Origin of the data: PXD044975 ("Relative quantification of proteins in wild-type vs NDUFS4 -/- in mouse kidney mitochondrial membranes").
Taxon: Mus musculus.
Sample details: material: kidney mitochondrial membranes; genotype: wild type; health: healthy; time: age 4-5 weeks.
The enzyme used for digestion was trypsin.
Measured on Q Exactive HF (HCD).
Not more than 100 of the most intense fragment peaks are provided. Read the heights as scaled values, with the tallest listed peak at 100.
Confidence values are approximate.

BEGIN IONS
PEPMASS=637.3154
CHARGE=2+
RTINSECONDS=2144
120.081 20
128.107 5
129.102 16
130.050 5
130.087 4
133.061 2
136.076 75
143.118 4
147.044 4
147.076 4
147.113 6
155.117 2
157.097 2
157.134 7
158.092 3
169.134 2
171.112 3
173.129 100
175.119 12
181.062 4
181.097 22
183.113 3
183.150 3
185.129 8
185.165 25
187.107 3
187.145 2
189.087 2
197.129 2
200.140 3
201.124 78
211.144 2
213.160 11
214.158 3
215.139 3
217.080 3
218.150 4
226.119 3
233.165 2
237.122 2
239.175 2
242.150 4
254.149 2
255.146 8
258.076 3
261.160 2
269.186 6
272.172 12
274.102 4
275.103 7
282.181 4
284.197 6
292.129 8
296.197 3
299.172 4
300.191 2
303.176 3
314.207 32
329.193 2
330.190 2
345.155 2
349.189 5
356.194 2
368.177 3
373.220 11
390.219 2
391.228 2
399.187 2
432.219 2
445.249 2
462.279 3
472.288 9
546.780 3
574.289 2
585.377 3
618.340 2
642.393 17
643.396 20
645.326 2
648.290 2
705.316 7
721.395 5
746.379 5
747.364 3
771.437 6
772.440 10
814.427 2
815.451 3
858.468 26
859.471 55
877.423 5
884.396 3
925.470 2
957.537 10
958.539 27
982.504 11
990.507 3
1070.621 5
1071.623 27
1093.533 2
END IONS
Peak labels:
- 120.081: imm. F
- 129.102: y1-18
- 130.087: y1-17
- 136.076: imm. Y
- 147.113: y1
- 200.140: y2-18
- 201.124: y2-17
- 218.150: y2
- 275.103: b2-17
- 292.129: b2
- 349.189: y3
- 445.249: y4-17
- 462.279: y4
- 546.780: y11-18^2+
- 721.395: y7
- 925.470: y9
- 982.504: y10
- 1093.533: y11-17
Proposed sequence: YQGGFGTTLMAK, probability 0.99
Elemental formula: C57H88N14O17S | Theoretical neutral mass: 1272.6173 Da | Precursor mass error: -0.8 ppm | Bonds covered: 7 of 11 | Source protein: 3-hydroxyisobutyrate dehydrogenase, mitochondrial (Hibadh, Q99L13) | Position in protein: 272-283 | Species: Mus musculus | Precursor neutral mass: 1272.616 Da | Peptide ends: one end was not made by the enzyme | Order not shown by the fragments: Y1-Q2, G4-F5, G6-T8